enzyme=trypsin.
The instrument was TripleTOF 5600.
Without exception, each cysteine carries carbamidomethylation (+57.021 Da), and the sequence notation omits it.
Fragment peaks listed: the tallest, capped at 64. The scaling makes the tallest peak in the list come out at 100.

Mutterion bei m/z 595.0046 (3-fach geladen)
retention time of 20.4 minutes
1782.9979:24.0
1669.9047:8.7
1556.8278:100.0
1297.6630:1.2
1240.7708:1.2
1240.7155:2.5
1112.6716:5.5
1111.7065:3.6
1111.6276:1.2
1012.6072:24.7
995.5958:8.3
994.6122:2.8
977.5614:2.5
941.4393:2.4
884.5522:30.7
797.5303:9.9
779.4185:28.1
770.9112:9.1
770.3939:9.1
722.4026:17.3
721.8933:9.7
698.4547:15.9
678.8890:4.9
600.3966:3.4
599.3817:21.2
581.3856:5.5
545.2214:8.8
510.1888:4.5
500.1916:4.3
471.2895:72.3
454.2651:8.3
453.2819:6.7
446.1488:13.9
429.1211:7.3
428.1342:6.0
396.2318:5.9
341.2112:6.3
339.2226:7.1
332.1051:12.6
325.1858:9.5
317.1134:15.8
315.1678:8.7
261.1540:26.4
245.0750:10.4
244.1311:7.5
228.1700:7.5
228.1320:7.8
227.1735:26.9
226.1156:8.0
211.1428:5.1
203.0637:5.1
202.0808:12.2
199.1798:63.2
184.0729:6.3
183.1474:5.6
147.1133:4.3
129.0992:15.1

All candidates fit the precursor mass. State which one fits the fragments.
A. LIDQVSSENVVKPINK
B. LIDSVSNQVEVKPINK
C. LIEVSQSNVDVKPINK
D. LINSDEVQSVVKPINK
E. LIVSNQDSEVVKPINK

LINSDEVQSVVKPINK (D).

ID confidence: 90%
Other candidates: IINSDEVQSVVKPLNK [10%]
Assignments, taking the likeliest candidate: y1 147.1133, internal PI-CO 183.1474, a2 199.1798, internal NS 202.0808, internal SD 203.0637, internal PI 211.1428, b2 227.1735, internal IN 228.1320, internal VK 228.1700, y2-NH3 244.1311, internal DE 245.0750, y2 261.1540, internal PIN 325.1858, internal SDE 332.1051, internal NSDE 446.1488, y4-H2O 453.2819, y4-NH3 454.2651, y4 471.2895, y5 599.3817, y6 698.4547, y13 2+ 721.8933, y14-NH3 2+ 770.3939, y7 797.5303, y8 884.5522, y9-H2O 994.6122, y9-NH3 995.5958, y9 1012.6072, y11 1240.7155, y14 1556.8278, y15 1669.9047, precursor 1782.9979